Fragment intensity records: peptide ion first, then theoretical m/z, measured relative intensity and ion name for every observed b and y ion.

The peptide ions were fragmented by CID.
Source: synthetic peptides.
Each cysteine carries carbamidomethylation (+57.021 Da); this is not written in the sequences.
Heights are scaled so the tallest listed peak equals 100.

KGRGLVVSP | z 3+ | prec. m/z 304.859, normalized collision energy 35
116.071(14) <y(1)>
186.124(1) <b(2)>
203.103(2) <y(2)>
302.171(1) <y(3)>
306.203(1) <b(6)^2+>
355.737(11) <b(7)^2+>
364.227(1) <y(7)^2+>
392.737(1) <y(8)^2+>
399.246(100) <b(4)>
399.253(100) <b(8)^2+>
401.239(1) <y(4)>
512.330(1) <b(5)>
514.324(1) <y(5)>
571.345(1) <y(6)>
611.399(1) <b(6)>
710.467(1) <b(7)>

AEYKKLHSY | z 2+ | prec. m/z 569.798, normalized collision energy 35
182.081(3) <y(1)>
201.087(9) <b(2)>
260.132(1) <y(4)^2+>
269.113(15) <y(2)>
364.150(4) <b(3)>
388.227(11) <y(6)^2+>
406.172(12) <y(3)>
435.745(44) <b(7)^2+>
469.758(100) <y(7)^2+>
479.261(42) <b(8)^2+>
492.245(2) <b(4)>
519.256(7) <y(4)>
534.280(6) <y(8)^2+>
620.340(4) <b(5)>
647.351(27) <y(5)>
733.424(10) <b(6)>
775.446(17) <y(6)>
870.483(20) <b(7)>
938.509(16) <y(7)>
957.515(1) <b(8)>
1067.552(1) <y(8)>

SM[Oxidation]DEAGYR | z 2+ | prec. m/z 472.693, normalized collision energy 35
175.119(9) <y(1)>
235.075(20) <b(2)>
298.145(1) <y(5)^2+>
338.182(8) <y(2)>
350.102(11) <b(3)>
355.659(2) <y(6)^2+>
395.204(44) <y(3)>
429.177(26) <y(7)^2+>
466.241(62) <y(4)>
479.144(3) <b(4)>
550.181(8) <b(5)>
595.283(15) <y(5)>
710.310(100) <y(6)>
770.266(4) <b(7)>
857.346(1) <y(7)>

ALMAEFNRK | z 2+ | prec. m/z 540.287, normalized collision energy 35
185.128(8) <b(2)>
282.666(1) <y(4)^2+>
303.214(3) <y(2)>
316.169(11) <b(3)>
347.188(3) <y(5)^2+>
382.706(16) <y(6)^2+>
387.206(6) <b(4)>
417.257(9) <y(3)>
448.226(100) <y(7)^2+>
467.234(1) <b(8)^2+>
504.768(21) <y(8)^2+>
516.249(8) <b(5)>
564.325(34) <y(4)>
663.317(2) <b(6)>
693.368(36) <y(5)>
764.405(48) <y(6)>
777.360(1) <b(7)>
895.445(31) <y(7)>
933.461(9) <b(8)>
1008.530(1) <y(8)>

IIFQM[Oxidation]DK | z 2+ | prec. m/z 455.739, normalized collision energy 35
147.113(1) <y(1)>
227.175(26) <b(2)>
262.140(1) <y(2)>
269.121(1) <y(4)^2+>
342.655(4) <y(5)^2+>
374.244(2) <b(3)>
399.197(1) <y(6)^2+>
409.175(2) <y(3)>
502.302(1) <b(4)>
537.234(4) <y(4)>
649.338(1) <b(5)>
684.302(100) <y(5)>
764.365(1) <b(6)>
797.386(4) <y(6)>